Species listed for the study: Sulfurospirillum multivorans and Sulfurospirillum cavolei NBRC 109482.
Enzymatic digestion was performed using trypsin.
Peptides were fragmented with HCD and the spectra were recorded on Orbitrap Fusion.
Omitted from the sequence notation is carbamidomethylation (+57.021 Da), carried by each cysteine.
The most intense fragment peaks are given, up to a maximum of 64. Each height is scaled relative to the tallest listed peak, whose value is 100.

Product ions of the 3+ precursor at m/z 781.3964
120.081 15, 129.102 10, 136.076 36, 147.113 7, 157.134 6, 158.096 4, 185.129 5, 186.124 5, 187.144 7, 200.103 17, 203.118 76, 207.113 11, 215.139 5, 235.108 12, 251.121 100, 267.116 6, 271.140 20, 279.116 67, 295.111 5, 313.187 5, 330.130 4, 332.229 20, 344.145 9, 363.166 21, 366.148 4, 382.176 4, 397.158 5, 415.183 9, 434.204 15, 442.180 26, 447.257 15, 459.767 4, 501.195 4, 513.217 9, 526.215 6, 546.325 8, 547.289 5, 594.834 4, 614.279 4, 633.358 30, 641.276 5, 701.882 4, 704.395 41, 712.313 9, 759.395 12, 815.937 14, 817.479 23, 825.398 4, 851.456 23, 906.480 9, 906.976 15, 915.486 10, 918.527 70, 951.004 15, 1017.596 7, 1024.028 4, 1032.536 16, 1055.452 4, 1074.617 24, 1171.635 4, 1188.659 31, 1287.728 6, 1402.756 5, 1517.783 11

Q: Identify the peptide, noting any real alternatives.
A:
- FMYAQAIDDVNGVTLASVDGKK | 0.99

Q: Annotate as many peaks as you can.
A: 251.121 is a(2) | 918.527 is y(9) | 279.116 is b(2) | 704.395 is y(7) | 136.076 is immonium Y | 1188.659 is y(12) | 633.358 is y(6) | 442.180 is b(3) | 1074.617 is y(11) | 817.479 is y(8) | 851.456 is y(17)²⁺ | 363.166 is internal-YAQ | 332.229 is y(3) | 271.140 is internal-AQA | 200.103 is internal-AQ | 1032.536 is y(20)²⁺ | 906.976 is y(18)-NH3²⁺ | 951.004 is y(19)²⁺ | 120.081 is immonium F | 434.204 is internal-YAQA | 447.257 is y(4) | 815.937 is y(16)²⁺ | 759.395 is y(15)²⁺ | 235.108 is internal-YA | 1517.783 is y(15) | 207.113 is internal-YA-CO | 129.102 is y(1)-H2O | 915.486 is y(18)²⁺ | 344.145 is internal-IDD | 906.480 is y(18)-H2O²⁺ | 513.217 is b(4) | 712.313 is b(6) | 415.183 is internal-AIDD | 546.325 is y(5) | 1017.596 is y(10) | 187.144 is internal-TL-CO | 147.113 is y(1) | 1287.728 is y(13) | 157.134 is internal-AI-CO | 267.116 is internal-MY-CO | 185.129 is internal-AI | 1402.756 is y(14) | 641.276 is b(5) | 215.139 is internal-TL | 295.111 is internal-MY | 186.124 is internal-GK | 313.187 is internal-QAI | 701.882 is y(14)²⁺ | 594.834 is y(12)²⁺ | 330.130 is internal-DDV | 366.148 is internal-MYA | 1055.452 is b(9) | 825.398 is b(7) | 459.767 is y(9)²⁺ | 1024.028 is y(20)-NH3²⁺ | 1171.635 is y(12)-NH3

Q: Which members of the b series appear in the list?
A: b2, b3, b4, b5, b6, b7 and b9.

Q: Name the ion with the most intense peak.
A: m/z 251.121 is assigned as a(2), that is, the first 2 residues (FM), charge 1+, minus CO.